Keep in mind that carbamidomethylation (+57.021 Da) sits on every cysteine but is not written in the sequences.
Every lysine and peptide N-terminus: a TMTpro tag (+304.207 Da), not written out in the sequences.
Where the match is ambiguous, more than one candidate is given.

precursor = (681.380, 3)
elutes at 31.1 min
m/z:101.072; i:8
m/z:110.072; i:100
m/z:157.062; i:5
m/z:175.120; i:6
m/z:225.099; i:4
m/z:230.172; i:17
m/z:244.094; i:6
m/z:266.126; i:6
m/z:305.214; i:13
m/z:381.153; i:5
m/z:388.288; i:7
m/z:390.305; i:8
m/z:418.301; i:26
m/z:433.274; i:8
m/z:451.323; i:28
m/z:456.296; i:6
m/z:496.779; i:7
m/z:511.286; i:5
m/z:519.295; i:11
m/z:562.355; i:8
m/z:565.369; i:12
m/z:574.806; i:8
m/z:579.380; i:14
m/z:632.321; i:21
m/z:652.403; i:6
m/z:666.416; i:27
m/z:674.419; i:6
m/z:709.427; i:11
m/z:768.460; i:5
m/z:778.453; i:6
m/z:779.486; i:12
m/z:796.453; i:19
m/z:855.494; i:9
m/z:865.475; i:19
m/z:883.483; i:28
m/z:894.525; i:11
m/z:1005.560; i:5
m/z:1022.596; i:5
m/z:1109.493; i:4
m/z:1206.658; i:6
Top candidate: IFSGSSHQDLSQK - 50%; alternatively LFSGSSHQDLSQK - 50%
Ion assignments (top candidate):
- 110.072: immonium H
- 451.323: y1
- 883.483: b6
- 666.416: y3
- 418.301: b1
- 632.321: b9++
- 796.453: b5
- 865.475: b6-H2O
- 579.380: y2
- 305.214: intact tag
- 779.486: y4
- 565.369: b2
- 894.525: y5
- 709.427: b4
- 855.494: a6
- 101.072: immonium Q
- 562.355: y2-NH3
- 574.806: b8++
- 390.305: a1
- 244.094: internal QD
- 652.403: b3
- 266.126: internal HQ
- 778.453: b5-H2O
- 381.153: internal HQD
- 768.460: a5
- 1005.560: y6-NH3
- 1022.596: y6
- 225.099: internal SH

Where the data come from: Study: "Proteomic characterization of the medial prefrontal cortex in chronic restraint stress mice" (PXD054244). Sample origin: Mus musculus. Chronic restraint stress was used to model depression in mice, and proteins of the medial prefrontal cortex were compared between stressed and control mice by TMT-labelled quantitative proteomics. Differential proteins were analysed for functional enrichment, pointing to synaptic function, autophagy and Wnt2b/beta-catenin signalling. Sample conditions: material: medial prefrontal cortex. Proteins were digested with trypsin. The spectra were recorded on Orbitrap Fusion Lumos.